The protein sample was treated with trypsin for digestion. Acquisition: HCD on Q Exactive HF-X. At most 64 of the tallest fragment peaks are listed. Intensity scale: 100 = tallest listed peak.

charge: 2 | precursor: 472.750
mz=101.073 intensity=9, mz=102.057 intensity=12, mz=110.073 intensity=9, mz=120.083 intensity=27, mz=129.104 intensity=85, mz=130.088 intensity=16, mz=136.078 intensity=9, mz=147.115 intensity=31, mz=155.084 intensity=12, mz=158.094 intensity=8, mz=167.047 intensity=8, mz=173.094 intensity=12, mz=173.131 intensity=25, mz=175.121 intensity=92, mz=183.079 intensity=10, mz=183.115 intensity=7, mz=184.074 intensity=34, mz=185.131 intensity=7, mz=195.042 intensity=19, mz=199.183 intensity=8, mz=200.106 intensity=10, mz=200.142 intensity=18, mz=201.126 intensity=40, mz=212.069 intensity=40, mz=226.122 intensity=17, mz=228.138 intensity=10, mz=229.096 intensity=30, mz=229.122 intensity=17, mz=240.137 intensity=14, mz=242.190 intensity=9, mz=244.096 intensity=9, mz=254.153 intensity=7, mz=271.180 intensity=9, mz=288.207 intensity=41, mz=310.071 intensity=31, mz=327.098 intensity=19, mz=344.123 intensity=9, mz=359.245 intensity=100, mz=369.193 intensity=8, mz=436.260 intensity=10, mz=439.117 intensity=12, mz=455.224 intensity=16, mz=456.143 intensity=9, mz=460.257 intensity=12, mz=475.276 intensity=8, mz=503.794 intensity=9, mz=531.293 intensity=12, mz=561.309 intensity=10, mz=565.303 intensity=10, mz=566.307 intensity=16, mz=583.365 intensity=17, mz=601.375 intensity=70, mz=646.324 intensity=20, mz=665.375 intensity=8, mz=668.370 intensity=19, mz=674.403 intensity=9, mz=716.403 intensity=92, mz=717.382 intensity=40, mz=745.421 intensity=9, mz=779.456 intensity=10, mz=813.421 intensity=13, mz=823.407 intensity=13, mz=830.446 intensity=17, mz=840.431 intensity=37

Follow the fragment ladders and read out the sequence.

Precursor at m/z 472.750 and 2+, hence neutral mass 943.485 Da.

From a start of water plus a proton (19.018), the y ions read from the C-terminal end:
y1 175.121: +156.103 = R
y2 288.207: +113.086 = L/I
y3 359.245: +71.038 = A
y5 601.375: +242.130 = a gap (could be E + L/I, or K + N, in either order)
y6 716.403: +115.028 = D
y7 830.446: +114.043 = N
Mass difference, last y ion to MH+: 114.05 = N

In the b series, reading runs from the N-terminus and begins at a proton (1.007):
b2 229.096: +228.089 = a gap (could be M + P, or N + N, in either order)
b3 344.123: +115.027 = D

Partial sequence: NND[gap 242.130]ALR. I and L are not distinguished.

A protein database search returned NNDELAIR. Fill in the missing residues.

242.130 Da is EL, whose residues add up to 242.127.
The whole peptide comes to 943.472 Da, against 943.485 measured.

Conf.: 99%
Ions assigned: {"359.245": "y3", "716.403": "y6", "175.121": "y1", "601.375": "y5", "288.207": "y2", "212.069": "b2-NH3", "229.096": "b2", "327.098": "b3-NH3", "583.365": "y5-H2O", "830.446": "y7", "813.421": "y7-NH3", "102.057": "E immonium", "271.180": "y2-NH3", "456.143": "b4-NH3", "344.123": "b3", "158.094": "y1-NH3", "185.131": "LA internal"}